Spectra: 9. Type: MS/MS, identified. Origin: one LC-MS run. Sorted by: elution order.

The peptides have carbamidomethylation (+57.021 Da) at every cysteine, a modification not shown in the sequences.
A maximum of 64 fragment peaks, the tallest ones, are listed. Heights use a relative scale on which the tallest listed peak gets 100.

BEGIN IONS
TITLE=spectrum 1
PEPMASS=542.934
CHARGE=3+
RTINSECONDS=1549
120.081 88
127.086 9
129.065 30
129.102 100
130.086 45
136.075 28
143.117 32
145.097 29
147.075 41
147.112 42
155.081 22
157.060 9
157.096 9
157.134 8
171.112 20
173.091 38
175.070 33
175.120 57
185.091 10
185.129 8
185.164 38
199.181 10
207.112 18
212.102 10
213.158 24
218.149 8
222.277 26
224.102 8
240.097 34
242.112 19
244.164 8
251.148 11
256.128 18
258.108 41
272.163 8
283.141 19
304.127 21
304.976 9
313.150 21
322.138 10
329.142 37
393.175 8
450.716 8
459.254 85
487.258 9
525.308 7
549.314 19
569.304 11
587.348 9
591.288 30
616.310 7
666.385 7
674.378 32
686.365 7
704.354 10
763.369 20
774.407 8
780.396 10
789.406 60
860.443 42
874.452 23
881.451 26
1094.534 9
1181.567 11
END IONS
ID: SSTAVSSFAN[+0.9840]SKPGSAK
ID confidence: 99%
Peak identities: 147.112 [y1+ +K], 218.149 [y2+ +A], 459.254 [y5+ +PGS], 587.348 [y6+ +K], 674.378 [y7+ +S], 789.406 [y8+ +N[+0.9840]], 860.443 [y9+ +A], 1094.534 [y11+ +SF], 1181.567 [y12+ +S], 591.288 [y12++], 175.070 [b2+ +SS], 129.102 [y1-H2O+], 130.086 [y1-NH3+], 173.091 [y4-NH3++], 157.060 [b2-H2O+], 258.108 [b3-H2O+], 329.142 [b4-H2O+], 147.075 [a2+], 127.086 [int(PG-CO)], 143.117 [int(AV-CO)], 155.081 [int(PG)], 171.112 [int(AV)], 224.102 [int(PGS-H2O)], 242.112 [int(PGS)], 304.127 [int(SSF-H2O)], 313.150 [int(PGSA)], 322.138 [int(SSF)], 393.175 [int(SSFA)], 120.081 [immonium F]

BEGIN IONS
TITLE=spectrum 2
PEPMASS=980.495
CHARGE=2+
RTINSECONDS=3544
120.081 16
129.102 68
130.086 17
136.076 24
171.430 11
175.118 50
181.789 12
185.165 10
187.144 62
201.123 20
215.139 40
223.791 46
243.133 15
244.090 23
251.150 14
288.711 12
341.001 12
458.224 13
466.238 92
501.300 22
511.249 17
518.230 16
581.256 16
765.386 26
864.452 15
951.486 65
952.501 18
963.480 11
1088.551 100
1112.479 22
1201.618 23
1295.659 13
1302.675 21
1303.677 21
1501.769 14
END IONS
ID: TLQDAQTLHSVAIDSGFR with an M+1 precursor
ID confidence: 99%
Peak identities: 175.118 [y1+ +R], 466.238 [y4+ +SGF], 765.386 [y7+ +AID], 864.452 [y8+ +V], 951.486 [y9+ +S], 1088.551 [y10+ +H], 1201.618 [y11+ +L], 1302.675 [y12+ +T], 1501.769 [y14+ +AQ], 215.139 [b2+ +TL], 458.224 [b4+ +QD], 511.249 [b5-H2O+], 187.144 [a2+], 244.090 [int(QD)], 251.150 [int(LH)], 120.081 [immonium F], 1303.677 [y12+ isotope]

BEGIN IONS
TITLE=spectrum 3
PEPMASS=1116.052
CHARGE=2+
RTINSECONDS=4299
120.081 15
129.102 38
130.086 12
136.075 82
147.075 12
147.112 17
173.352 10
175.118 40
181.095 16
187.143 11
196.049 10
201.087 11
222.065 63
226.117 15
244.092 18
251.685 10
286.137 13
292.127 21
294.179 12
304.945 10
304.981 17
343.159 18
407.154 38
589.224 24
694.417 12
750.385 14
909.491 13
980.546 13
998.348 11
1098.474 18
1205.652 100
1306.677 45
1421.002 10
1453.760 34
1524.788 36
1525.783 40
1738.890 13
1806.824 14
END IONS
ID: EAYQDVAFTPQASQTSVIFK with an M+1 precursor
ID confidence: 99%
Peak identities: 147.112 [y1+ +K], 294.179 [y2+ +F], 694.417 [y6+], 909.491 [y8+ +SQ], 980.546 [y9+ +A], 1205.652 [y11+ +PQ], 1306.677 [y12+ +T], 1453.760 [y13+ +F], 1524.788 [y14+ +A], 1738.890 [y16+ +DV], 201.087 [b2+ +EA], 129.102 [y1-H2O+], 130.086 [y1-NH3+], 589.224 [b5-H2O+], 1806.824 [b17-NH3+], 226.117 [int(PQ)], 244.092 [int(QD)], 286.137 [int(DVA)], 292.127 [int(YQ)], 343.159 [int(QDV)], 407.154 [int(YQD)], 120.081 [immonium F], 136.075 [immonium Y], 1525.783 [y14+ isotope]

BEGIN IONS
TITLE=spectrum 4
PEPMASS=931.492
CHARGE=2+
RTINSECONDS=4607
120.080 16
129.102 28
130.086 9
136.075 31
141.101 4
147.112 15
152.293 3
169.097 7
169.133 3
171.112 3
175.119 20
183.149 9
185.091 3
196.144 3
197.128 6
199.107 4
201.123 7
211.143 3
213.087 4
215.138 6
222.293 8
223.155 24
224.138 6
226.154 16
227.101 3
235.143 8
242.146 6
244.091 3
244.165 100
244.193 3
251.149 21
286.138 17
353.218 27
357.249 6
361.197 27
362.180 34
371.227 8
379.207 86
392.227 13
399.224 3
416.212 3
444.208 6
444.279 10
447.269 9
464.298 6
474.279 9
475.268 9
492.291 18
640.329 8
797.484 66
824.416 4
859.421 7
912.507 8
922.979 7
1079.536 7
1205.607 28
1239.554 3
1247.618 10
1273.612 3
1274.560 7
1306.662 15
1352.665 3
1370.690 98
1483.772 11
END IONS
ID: QLHIPTMEN[+0.9840]GPELILR
ID confidence: 90%
Peak identities: 175.119 [y1+ +R], 797.484 [y7+], 912.507 [y8+ +N[+0.9840]], 1370.690 [y12+], 1483.772 [y13+ +I], 242.146 [b2+ +QL], 379.207 [b3+ +H], 492.291 [b4+ +I], 224.138 [b2-H2O+], 361.197 [b3-H2O+], 362.180 [b3-NH3+], 474.279 [b4-H2O+], 475.268 [b4-NH3+], 464.298 [a4+], 922.979 [prec-NH3++], 171.112 [int(PT-CO)], 183.149 [int(IP-CO)], 199.107 [int(PT)], 211.143 [int(IP)], 223.155 [int(LH-CO)], 227.101 [int(PE)], 251.149 [int(LH)]

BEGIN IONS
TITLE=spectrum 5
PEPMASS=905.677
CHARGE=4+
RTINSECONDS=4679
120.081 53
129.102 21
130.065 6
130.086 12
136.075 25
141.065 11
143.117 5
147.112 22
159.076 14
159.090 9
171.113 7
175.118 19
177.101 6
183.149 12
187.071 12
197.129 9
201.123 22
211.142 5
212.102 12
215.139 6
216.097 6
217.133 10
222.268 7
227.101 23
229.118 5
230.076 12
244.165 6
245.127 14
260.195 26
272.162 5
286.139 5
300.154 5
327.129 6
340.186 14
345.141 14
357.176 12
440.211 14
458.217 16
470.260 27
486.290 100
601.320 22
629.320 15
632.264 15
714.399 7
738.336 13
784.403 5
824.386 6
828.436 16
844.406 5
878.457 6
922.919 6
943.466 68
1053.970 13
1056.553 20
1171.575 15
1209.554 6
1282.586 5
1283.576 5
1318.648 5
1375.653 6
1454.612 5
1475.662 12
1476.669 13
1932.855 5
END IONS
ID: ADIGTPSNFQHIGHVGWDPNTGFDLN[+0.9840]NLDPELK
ID confidence: 90%
Not ruled out: ADIGTPSNFQHIGHVGWDPNTGFDLNN[+0.9840]LDPELK (confidence 5%)
Localization is not certain.
Peak identities, assuming the first: 147.112 [y1+ +K], 260.195 [y2+ +L], 486.290 [y4+ +PE], 601.320 [y5+ +D], 714.399 [y6+ +L], 828.436 [y7+ +N], 943.466 [y8+ +N[+0.9840]], 1056.553 [y9+ +L], 1171.575 [y10+ +D], 1318.648 [y11+ +F], 1375.653 [y12+ +G], 844.406 [y15++ +PNT], 187.071 [b2+ +AD], 300.154 [b3+ +I], 357.176 [b4+ +G], 458.217 [b5+ +T], 1282.586 [b24++], 129.102 [y1-H2O+], 130.086 [y1-NH3+], 440.211 [b5-H2O+], 738.336 [b8-H2O+], 159.076 [a2+], 272.162 [a3+], 143.117 [int(IG-CO)], 171.113 [int(IG)], 201.123 [int(DI-CO)], 212.102 [int(PN)], 216.097 [int(NT)], 227.101 [int(PE)], 229.118 [int(DI)], 230.076 [int(N[+0.9840]N)], 286.139 [int(DIG)], 327.129 [int(DPN)], 340.186 [int(PEL)], 632.264 [int(PNTGFD)], 120.081 [immonium F], 159.090 [immonium W]

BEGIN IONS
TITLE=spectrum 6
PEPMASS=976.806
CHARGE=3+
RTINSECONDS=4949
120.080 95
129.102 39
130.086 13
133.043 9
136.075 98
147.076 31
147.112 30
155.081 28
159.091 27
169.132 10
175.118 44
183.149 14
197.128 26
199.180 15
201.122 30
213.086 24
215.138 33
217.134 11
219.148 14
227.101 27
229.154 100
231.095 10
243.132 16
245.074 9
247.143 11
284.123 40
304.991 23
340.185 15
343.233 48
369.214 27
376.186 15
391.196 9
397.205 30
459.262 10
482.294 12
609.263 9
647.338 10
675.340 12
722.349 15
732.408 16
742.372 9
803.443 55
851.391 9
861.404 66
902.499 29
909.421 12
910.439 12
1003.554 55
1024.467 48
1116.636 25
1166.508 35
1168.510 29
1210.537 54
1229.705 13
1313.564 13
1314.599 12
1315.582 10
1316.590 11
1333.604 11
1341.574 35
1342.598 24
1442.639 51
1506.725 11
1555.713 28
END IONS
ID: KDMSFLESDCDEQLLITVAFNQPVK with an M+1 precursor
ID confidence: 90%
Peak identities: 147.112 [y1+ +K], 343.233 [y3+ +PV], 732.408 [y6+ +FNQ], 803.443 [y7+ +A], 902.499 [y8+ +V], 1003.554 [y9+ +T], 1116.636 [y10+ +I], 1229.705 [y11+ +L], 609.263 [b5+], 722.349 [b6+ +L], 851.391 [b7+ +E], 129.102 [y1-H2O+], 130.086 [y1-NH3+], 229.154 [y2-NH3+], 227.101 [b2-NH3+], 120.080 [immonium F], 133.043 [immonium C(cam)]

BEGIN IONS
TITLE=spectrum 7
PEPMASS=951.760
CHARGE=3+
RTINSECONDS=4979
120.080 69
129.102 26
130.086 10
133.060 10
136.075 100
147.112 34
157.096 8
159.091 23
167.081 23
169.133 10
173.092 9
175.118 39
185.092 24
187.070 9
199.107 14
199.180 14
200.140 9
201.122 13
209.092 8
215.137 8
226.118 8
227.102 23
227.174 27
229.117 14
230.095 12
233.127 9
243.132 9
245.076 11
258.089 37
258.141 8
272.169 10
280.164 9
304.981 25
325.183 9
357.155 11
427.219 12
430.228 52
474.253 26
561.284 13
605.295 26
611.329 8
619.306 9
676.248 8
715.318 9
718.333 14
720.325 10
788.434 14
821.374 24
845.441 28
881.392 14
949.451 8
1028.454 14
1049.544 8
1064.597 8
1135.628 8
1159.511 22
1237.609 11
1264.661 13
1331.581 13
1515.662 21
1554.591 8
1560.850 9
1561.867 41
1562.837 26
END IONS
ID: LAFEDVDAAELYPCVMFYSSNPGEK with an M+1 precursor
ID confidence: 90%
Peak identities: 147.112 [y1+ +K], 430.228 [y4+ +PGE], 718.333 [y7+ +SSN], 881.392 [y8+ +Y], 1028.454 [y9+ +F], 1159.511 [y10+ +M], 1515.662 [y13+ +PCV], 129.102 [y1-H2O+], 130.086 [y1-NH3+], 258.141 [y2-H2O+], 357.155 [int(PCV)], 120.080 [immonium F], 136.075 [immonium Y]

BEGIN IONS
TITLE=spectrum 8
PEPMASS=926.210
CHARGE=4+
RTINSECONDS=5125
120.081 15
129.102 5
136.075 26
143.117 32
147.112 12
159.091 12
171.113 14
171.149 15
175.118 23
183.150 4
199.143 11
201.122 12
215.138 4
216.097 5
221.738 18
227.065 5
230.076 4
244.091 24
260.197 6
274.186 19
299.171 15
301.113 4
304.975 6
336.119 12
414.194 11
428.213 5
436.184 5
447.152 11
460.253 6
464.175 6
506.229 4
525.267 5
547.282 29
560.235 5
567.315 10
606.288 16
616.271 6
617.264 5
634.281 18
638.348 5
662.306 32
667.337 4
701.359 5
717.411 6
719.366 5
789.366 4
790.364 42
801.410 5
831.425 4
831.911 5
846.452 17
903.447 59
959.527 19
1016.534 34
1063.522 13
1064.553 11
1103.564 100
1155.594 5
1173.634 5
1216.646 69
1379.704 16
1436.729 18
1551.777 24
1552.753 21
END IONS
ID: VVDNPIYLSDM[+15.9949]GAALTGAESHELQDVLEETNILK with an M+1 precursor
ID confidence: 90%
Peak identities: 147.112 [y1+ +K], 260.197 [y2+ +L], 717.411 [y6+], 846.452 [y7+ +E], 959.527 [y8+ +L], 1173.634 [y10+ +DV], 1063.522 [y19++], 1155.594 [y21++ +AL], 199.143 [b2+ +VV], 428.213 [b4+ +DN], 525.267 [b5+ +P], 638.348 [b6+ +I], 801.410 [b7+ +Y], 129.102 [y1-H2O+], 171.149 [a2+], 136.075 [immonium Y]

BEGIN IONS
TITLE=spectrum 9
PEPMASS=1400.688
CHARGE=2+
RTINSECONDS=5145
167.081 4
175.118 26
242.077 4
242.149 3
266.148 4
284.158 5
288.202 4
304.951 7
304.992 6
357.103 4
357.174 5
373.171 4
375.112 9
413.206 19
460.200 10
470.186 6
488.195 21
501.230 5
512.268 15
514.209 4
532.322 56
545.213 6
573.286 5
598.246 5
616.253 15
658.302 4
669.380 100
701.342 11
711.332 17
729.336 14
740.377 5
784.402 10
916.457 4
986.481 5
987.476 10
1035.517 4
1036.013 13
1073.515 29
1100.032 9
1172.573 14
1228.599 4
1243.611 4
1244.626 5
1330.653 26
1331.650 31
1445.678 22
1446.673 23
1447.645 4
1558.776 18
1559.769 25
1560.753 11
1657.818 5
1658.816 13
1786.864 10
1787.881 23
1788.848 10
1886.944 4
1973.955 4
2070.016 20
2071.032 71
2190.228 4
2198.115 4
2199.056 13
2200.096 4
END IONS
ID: LDDSGIGAPSVEVLDSAVSAMDHPFLR with an M+2 precursor
ID confidence: 99%
Peak identities: 175.118 [y1+ +R], 288.202 [y2+ +L], 532.322 [y4+ +PF], 669.380 [y5+ +H], 784.402 [y6+ +D], 986.481 [y8+ +AM], 1073.515 [y9+ +S], 1172.573 [y10+ +V], 1243.611 [y11+ +A], 1330.653 [y12+ +S], 1445.678 [y13+ +D], 1558.776 [y14+ +L], 1657.818 [y15+ +V], 1786.864 [y16+ +E], 2070.016 [y19+ +PSV], 1035.517 [y19++], 488.195 [b5+], 658.302 [b7+ +IG], 729.336 [b8+ +A], 470.186 [b5-H2O+], 711.332 [b8-H2O+], 460.200 [a5+], 701.342 [a8+], 242.149 [int(IGA)], 266.148 [int(PSV-H2O)], 284.158 [int(PSV)], 373.171 [int(DSGI)], 375.112 [int(DDSG)], 512.268 [int(PSVEV)], 987.476 [y8+ isotope], 1036.013 [y19++ isotope], 1331.650 [y12+ isotope], 1446.673 [y13+ isotope], 1559.769 [y14+ isotope], 1658.816 [y15+ isotope], 1787.881 [y16+ isotope], 2071.032 [y19+ isotope]

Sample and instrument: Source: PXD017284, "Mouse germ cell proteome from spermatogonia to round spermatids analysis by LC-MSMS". Sample species: Mus musculus. Recorded for this sample: material: male germ cells; fraction: fraction 2. The enzyme used for digestion was trypsin. Mass spectrometer: Q Exactive HF. Fragmentation method: HCD.